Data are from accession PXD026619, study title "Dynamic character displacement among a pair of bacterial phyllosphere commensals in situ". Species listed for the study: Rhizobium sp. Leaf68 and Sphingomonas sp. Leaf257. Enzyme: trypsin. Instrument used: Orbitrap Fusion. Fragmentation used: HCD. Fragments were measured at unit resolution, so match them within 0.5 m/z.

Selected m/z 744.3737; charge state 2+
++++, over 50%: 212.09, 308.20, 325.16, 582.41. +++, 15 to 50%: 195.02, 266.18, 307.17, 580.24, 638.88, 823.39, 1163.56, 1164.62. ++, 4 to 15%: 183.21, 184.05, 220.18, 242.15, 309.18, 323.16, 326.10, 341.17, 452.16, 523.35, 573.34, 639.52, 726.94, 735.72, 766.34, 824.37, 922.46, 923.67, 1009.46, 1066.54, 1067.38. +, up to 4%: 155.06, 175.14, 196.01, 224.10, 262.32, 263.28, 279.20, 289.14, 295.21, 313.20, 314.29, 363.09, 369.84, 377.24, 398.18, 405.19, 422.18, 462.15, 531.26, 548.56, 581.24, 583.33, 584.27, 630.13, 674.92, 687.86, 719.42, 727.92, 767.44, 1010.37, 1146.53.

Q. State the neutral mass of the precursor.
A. Computed: 1486.733 Da. Method: (m/z − 1.00728) × 2.

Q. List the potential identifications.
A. NPLPGSVGWGAYNR
Confidence: confident
Other possibilities: none close

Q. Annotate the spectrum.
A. {"175.14": "y1", "184.05": "a2", "195.02": "b2-NH3", "212.09": "b2", "289.14": "y2", "307.17": "b3-H2O", "308.20": "b3-NH3", "325.16": "b3", "405.19": "b4-NH3", "422.18": "b4", "452.16": "y3", "462.15": "b5-NH3", "523.35": "y4", "573.34": "y11-H2O 2+", "580.24": "y5", "581.24": "y5 isotope", "582.41": "y11 2+", "638.88": "y12 2+", "766.34": "y6", "767.44": "y6 isotope", "823.39": "y7", "824.37": "y7 isotope", "922.46": "y8", "1009.46": "y9", "1010.37": "y9 isotope", "1066.54": "y10", "1067.38": "y10 isotope", "1146.53": "y11-NH3", "1163.56": "y11", "1164.62": "y11 isotope"}

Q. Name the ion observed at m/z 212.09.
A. For m/z 212.09, the assignment is b2: the first 2 residues (NP), charge 1+.

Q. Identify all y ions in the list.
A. y1, y2, y3, y4, y5, y6, y7, y8, y9, y10, y11 and y12.